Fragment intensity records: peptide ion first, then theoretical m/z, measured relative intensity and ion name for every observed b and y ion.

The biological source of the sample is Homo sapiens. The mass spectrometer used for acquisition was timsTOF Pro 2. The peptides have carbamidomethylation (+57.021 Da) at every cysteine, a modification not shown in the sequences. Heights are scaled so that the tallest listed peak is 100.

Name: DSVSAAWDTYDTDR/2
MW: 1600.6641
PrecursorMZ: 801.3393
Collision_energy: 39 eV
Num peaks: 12
389.167 48 b4
391.194 60 y3
460.204 66 b5
669.284 100 y5
717.320 15 b7
770.332 72 y6
832.347 35 b8
885.358 44 y7
1071.438 51 y8
1142.475 88 y9
1213.512 33 y10
1300.544 53 y11

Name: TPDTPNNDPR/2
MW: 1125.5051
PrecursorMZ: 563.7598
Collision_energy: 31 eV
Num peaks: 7
272.172 100 y2
314.135 53 b3
387.199 79 y3
712.337 64 y6
813.385 14 y7
855.348 37 b8
928.412 100 y8

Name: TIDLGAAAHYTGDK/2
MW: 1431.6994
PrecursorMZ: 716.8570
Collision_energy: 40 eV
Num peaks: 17
319.161 13 y3
330.166 59 b3
420.209 16 y4
443.250 8 b4
500.271 4 b5
571.309 29 b6
583.272 27 y5
713.383 16 b8
720.331 100 y6
791.368 39 y7
850.442 13 b9
862.405 43 y8
933.442 53 y9
990.464 40 y10
1013.505 17 b10
1103.548 14 y11
1218.575 23 y12

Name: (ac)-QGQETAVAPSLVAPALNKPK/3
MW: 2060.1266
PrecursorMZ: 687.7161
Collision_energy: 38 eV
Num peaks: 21
356.156 34 b3
372.261 14 y3
384.242 58 y7++
419.761 32 y8++
469.295 41 y9++
486.303 27 y4
525.837 16 y10++
569.353 27 y11++
599.388 12 y5
617.880 52 y12++
657.284 11 b6
670.425 24 y6
756.352 23 b7
767.477 100 y7
827.389 27 b8
838.515 86 y8
937.583 9 y9
1011.474 15 b10
1050.667 23 y10
1137.699 19 y11
1234.752 6 y12

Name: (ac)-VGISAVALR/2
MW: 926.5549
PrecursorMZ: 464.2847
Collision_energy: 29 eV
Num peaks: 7
359.240 17 y3
399.224 100 b4
458.309 74 y4
529.346 44 y5
616.378 54 y6
753.451 73 b8
786.483 53 y8

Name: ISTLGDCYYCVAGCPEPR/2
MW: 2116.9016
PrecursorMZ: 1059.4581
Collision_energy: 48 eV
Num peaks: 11
498.267 100 y4
658.298 48 y5
715.319 98 y6
786.356 69 y7
885.425 55 y8
910.398 47 b8
1045.455 26 y9
1073.461 36 b9
1208.519 35 y10
1233.491 96 b10
1703.661 58 y14